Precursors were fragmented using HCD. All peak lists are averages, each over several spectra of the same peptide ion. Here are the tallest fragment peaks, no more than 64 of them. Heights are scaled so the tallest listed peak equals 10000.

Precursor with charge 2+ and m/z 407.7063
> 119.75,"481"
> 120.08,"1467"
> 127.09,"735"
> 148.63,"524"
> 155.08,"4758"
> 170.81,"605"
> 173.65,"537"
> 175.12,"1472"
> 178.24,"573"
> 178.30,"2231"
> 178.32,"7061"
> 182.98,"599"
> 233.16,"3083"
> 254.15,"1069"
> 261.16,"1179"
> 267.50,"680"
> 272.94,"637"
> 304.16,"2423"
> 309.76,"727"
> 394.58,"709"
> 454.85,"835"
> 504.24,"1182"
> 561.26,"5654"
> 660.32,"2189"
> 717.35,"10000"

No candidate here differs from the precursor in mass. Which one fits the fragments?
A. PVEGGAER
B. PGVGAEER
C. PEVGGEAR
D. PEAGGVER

Candidate B: PGVGAEER. Matched b and y ion counts: 3 for A, 8 for B, 2 for C and 3 for D.

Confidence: very strong, 99%
Peak identities: y7+ 717.35, y5+ 561.26, b2+ 155.08, y2+ 304.16, y6+ 660.32, y1+ 175.12, y4+ 504.24, b3+ 254.15, a2+ 127.09